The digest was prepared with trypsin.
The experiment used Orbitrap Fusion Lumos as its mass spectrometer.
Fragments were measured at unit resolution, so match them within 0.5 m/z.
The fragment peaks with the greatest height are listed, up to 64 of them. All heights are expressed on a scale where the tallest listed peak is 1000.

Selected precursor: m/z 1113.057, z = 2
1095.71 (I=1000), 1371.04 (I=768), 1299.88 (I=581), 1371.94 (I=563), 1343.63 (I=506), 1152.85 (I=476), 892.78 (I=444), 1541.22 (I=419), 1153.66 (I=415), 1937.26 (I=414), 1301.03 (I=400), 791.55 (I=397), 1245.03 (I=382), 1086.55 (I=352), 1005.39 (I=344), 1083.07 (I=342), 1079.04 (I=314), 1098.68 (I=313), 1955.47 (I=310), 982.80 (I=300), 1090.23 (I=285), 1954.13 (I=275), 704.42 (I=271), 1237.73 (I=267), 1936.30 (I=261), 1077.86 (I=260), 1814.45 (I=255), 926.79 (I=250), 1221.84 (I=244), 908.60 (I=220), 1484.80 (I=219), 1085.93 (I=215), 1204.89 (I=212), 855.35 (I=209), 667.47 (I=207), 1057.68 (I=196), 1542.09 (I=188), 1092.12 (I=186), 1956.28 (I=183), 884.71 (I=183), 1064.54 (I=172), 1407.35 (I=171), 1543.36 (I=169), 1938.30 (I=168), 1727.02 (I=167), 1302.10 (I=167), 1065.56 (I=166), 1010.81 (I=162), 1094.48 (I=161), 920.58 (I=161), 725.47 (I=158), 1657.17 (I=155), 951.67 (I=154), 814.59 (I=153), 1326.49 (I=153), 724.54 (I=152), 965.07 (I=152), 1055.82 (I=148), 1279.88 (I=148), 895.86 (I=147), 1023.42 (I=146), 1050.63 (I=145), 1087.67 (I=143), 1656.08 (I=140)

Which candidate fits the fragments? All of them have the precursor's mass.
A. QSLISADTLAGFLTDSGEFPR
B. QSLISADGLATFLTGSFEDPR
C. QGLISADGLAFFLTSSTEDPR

The answer is C, QGLISADGLAFFLTSSTEDPR. Matched b and y ions by option: 6 for A, 6 for B and 13 for C.

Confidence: 0.99
Ion assignments: 1371.04 y12; 1299.88 y11; 1371.94 y12 M+1; 1152.85 y10; 892.78 y8; 1541.22 y14; 1153.66 y10 M+1; 1301.03 y11 M+1; 791.55 y7; 1954.13 b19; 704.42 y6; 1936.30 b19-H2O; 926.79 b10; 908.60 b10-H2O; 667.47 b7-H2O; 1542.09 y14 M+1; 1727.02 y16; 725.47 b8-NH3; 1657.17 y15 M+1; 724.54 b8-H2O; 1055.82 b11-H2O; 1656.08 y15